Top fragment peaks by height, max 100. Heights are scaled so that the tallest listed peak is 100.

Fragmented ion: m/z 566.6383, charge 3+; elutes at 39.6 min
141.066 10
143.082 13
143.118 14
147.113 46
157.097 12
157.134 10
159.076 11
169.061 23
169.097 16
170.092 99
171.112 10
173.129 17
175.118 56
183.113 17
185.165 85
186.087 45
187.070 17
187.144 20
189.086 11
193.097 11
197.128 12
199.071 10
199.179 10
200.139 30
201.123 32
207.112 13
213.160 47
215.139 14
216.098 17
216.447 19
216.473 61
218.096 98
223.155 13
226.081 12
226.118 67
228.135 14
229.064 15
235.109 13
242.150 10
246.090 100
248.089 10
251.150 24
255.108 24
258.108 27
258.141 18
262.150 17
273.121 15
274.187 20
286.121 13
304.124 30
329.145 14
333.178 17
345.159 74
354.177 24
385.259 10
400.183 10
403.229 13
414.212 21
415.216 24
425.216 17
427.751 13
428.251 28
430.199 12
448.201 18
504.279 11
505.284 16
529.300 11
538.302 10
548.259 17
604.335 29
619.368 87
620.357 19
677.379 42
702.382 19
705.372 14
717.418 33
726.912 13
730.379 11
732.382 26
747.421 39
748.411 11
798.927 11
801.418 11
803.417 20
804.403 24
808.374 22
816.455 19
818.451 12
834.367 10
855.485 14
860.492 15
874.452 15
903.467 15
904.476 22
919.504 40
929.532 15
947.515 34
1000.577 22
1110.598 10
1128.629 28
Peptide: NMVPQQALVVREGEK
Match probability: 99%
Competing matches: none in contention
Modifications: none | Precursor error: +0.0 ppm | Intensity explained: 23% | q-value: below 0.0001 | Stretches of unproven order: N1-M2, P4-Q5, V9-E12, G13-E14
Peak annotations:
147.113	y1
333.178	y3
816.455	y7
929.532	y8
1000.577	y9
1128.629	y10
677.379	y12++
726.912	y13++
246.090	b2
345.159	b3
258.141	y2-H2O
229.064	b2-NH3
218.096	a2
354.177	PQQ internal
425.216	PQQA internal

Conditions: The sample comes from Bos taurus. Conditions of this sample: material: anterior pituitary; time: 21 weeks of age. Proteolysis: trypsin. These are HCD spectra acquired on Q Exactive HF.